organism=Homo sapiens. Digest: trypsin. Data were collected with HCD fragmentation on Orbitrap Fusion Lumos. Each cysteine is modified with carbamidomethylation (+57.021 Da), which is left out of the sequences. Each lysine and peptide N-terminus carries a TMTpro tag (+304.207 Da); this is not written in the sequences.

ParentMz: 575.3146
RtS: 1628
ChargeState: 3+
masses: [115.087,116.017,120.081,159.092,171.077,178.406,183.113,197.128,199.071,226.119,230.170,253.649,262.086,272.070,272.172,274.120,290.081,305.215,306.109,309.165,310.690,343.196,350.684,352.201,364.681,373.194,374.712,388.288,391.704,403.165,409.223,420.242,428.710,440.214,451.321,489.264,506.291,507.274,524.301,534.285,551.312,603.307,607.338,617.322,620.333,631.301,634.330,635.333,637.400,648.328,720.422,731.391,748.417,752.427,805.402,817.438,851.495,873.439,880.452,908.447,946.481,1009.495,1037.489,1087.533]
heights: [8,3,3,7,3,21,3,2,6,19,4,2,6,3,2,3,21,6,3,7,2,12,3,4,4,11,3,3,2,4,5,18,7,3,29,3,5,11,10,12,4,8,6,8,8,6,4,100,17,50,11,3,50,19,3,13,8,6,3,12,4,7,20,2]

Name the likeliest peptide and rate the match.
DNNPQVDWK, 99%

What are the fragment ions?
imm W	159.092
cleaved tag	305.215
y2-NH3++	310.690
b1+	420.242
internal-PQVD	440.214
y1+	451.321
a2+	506.291
b2+	534.285
a3+	620.333
b3-NH3+	631.301
y2+	637.400
b3+	648.328
y3+	752.427
y4+	851.495
b5+	873.439
b7+	1087.533

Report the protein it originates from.
Epithelial sodium channel subunit alpha (SCNN1A, P37088), residues 212 to 220.

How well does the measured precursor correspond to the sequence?
From the calculated m/z, 575.3135, an error of +1.9 ppm follows.

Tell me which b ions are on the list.
b1, b2, b3, b5 and b7.

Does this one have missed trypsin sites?
None were missed.